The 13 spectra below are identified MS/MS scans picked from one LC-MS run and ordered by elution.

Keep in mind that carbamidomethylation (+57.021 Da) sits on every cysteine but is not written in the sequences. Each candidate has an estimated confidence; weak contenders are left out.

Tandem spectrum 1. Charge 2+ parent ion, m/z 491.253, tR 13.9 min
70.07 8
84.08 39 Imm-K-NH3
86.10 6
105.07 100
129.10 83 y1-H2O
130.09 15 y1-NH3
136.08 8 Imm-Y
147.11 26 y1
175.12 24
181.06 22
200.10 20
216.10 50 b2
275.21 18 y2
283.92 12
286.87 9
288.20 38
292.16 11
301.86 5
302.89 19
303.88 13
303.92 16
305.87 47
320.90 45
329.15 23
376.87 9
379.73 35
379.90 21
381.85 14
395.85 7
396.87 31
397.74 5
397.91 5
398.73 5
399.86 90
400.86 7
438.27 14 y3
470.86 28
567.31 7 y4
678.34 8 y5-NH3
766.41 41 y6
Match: SQAQEYKK
Confidence in the match: confident, 99%

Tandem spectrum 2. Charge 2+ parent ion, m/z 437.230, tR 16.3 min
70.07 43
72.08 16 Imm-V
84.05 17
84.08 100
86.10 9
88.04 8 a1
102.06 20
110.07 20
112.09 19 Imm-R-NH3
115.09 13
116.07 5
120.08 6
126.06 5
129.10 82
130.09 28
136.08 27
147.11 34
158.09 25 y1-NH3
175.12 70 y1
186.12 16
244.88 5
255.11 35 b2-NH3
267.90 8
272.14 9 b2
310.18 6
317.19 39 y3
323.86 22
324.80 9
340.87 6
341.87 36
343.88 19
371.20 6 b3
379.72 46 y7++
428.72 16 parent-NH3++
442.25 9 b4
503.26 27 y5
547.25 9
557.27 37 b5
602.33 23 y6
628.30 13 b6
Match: DRVADAAR
Confidence in the match: confident, 99%

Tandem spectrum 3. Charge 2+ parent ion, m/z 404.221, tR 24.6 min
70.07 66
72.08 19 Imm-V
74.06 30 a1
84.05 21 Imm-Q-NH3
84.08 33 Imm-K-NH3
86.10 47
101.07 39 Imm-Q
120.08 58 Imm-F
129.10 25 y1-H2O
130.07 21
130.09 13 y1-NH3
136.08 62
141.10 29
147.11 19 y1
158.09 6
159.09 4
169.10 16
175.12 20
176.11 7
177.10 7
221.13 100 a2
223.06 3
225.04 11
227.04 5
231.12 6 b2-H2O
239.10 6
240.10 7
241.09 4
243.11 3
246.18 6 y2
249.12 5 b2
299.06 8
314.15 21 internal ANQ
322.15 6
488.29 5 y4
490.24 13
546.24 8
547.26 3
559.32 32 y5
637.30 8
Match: TFANQVK
Confidence in the match: probable, 95%

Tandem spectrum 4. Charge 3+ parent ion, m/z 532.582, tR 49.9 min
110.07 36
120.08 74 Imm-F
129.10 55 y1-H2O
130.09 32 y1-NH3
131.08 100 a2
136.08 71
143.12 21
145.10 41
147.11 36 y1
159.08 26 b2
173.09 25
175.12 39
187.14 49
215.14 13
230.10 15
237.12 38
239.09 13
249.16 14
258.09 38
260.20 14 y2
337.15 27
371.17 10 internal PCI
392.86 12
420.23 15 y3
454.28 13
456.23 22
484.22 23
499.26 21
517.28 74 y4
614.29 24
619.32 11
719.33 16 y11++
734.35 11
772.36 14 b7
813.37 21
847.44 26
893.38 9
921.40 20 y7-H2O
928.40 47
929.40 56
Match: SADNRIDCFPCIK
Confidence in the match: confident, 99%

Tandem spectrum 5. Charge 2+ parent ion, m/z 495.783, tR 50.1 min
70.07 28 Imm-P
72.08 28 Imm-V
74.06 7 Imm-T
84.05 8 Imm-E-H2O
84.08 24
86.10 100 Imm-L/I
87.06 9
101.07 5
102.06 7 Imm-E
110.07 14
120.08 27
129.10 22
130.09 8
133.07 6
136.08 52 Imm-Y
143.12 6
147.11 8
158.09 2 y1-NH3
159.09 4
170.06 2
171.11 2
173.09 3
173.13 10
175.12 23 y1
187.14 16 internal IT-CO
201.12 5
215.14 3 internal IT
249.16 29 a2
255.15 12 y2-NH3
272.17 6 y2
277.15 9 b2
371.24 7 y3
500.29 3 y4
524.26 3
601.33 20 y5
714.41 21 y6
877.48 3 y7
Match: LYITEVPR
Confidence in the match: confident, 99%

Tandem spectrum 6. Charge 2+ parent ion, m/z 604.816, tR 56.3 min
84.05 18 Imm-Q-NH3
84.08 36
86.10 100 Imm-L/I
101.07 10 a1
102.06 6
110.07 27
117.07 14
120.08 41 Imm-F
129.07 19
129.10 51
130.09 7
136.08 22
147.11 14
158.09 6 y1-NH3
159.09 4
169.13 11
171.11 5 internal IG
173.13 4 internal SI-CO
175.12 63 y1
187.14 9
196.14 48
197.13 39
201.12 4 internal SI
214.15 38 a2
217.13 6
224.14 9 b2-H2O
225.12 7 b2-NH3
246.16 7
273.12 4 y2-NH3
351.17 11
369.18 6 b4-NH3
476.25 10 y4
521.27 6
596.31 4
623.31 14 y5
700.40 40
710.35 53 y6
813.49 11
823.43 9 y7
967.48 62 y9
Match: QIGSISFSVDR
Confidence in the match: confident, 99%

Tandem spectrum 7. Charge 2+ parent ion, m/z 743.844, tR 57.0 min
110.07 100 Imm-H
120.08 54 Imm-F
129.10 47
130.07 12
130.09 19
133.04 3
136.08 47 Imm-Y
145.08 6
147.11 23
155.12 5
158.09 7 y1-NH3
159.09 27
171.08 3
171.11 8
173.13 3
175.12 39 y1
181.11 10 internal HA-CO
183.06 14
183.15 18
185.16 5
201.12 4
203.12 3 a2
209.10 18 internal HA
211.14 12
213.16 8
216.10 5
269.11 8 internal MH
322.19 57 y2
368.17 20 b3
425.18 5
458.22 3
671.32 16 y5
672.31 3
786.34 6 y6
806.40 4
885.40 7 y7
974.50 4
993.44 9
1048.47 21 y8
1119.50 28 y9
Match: VMHAYVDSFDFR
Confidence in the match: confident, 99%

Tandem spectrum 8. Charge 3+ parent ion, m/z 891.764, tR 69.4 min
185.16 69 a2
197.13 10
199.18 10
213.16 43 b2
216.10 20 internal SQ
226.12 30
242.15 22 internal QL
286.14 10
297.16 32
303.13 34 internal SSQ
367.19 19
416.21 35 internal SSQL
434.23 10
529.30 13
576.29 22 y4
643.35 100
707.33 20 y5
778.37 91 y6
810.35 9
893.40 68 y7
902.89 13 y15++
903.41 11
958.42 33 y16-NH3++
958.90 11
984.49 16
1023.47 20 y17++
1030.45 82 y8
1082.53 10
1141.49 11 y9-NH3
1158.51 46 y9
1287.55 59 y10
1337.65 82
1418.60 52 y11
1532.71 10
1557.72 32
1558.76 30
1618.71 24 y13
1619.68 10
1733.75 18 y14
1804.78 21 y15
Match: IVSSQLLQADSLMEQHDAMQCIR
Confidence in the match: confident, 99%

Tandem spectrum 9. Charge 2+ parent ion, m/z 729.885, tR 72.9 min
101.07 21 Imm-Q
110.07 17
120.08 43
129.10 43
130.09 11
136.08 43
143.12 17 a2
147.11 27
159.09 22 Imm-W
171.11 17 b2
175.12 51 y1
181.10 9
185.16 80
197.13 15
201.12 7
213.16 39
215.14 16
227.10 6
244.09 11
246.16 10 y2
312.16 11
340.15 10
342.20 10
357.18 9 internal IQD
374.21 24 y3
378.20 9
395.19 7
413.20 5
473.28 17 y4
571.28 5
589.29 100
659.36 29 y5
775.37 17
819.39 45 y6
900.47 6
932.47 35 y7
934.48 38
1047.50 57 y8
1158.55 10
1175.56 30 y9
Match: LGIQDLCWVQAR
Confidence in the match: probable, 90%

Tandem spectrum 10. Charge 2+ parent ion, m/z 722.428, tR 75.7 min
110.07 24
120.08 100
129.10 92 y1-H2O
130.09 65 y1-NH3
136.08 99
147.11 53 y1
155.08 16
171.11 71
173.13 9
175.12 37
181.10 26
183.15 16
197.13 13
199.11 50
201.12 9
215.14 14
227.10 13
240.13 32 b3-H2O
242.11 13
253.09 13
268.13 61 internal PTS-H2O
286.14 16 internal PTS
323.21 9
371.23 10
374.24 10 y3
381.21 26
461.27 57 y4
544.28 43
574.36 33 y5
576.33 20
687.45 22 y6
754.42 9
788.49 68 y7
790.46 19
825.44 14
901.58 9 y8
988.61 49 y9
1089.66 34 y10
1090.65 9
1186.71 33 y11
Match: GSIPTSITLLSNLK
Confidence in the match: confident, 99%

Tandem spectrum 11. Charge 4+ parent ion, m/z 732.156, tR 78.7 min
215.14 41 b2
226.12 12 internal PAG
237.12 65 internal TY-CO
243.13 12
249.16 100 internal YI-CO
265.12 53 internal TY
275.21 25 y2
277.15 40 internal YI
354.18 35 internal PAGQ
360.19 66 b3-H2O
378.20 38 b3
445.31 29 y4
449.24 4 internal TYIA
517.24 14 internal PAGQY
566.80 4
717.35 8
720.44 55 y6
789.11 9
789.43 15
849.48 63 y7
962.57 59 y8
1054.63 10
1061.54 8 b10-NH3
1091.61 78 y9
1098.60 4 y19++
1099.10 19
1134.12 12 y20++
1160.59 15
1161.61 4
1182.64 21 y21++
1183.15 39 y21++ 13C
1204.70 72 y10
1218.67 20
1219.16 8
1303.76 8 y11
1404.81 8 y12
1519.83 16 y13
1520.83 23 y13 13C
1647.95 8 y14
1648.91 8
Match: ITYIAPAGQYSLKDTVIELEFQGIKK
Confidence in the match: confident, 99%

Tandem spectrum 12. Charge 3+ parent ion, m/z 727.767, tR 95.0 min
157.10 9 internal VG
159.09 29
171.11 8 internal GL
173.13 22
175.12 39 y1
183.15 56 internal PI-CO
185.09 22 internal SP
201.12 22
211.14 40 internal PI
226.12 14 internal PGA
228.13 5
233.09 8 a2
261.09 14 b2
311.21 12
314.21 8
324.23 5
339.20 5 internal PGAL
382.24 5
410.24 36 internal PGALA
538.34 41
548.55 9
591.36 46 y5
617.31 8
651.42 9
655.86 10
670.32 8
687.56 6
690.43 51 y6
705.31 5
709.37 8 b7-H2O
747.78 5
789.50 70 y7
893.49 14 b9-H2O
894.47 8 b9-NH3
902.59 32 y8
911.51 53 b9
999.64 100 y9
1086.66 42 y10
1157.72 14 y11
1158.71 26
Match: EMIKPGALAIASPIVVGLVFR
Confidence in the match: confident, 99%

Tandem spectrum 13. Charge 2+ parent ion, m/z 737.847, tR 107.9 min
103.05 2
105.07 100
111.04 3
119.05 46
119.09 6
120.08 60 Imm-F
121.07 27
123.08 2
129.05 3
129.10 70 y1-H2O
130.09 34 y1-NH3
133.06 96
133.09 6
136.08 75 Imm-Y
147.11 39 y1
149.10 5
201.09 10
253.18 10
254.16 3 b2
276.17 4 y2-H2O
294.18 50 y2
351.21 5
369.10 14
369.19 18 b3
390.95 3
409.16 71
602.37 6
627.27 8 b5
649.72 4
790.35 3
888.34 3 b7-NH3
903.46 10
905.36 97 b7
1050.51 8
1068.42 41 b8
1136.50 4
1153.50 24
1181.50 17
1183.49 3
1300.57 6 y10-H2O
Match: RPDEEYDYLFK
Confidence in the match: confident, 99%

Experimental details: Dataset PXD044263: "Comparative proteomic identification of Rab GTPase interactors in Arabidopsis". Origin (species): Arabidopsis thaliana. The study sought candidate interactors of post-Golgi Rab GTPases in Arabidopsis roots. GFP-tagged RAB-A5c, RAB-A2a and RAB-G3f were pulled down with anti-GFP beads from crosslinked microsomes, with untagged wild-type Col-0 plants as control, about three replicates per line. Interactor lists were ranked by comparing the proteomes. Liquid-grown seedling roots treated with NAA; DTSSP crosslinking, microsome solubilisation in CHAPS, anti-GFP magnetic bead co-IP; short SDS-PAGE, in-gel trypsin digestion; C18 nanoLC 60 min gradient, Q Exactive HF, top-12 HCD. Recorded for this sample: strain: Col-0; material: roots; treatment: naphthyl acetic acid; dose: 5 µM; time: 3 days after treatment (17 days growth); medium: 0.3x Murashige and Skoog, 1% sucrose, liquid; extract: anti-GFP co-immunoprecipitation of crosslinked microsomes. Protease: trypsin.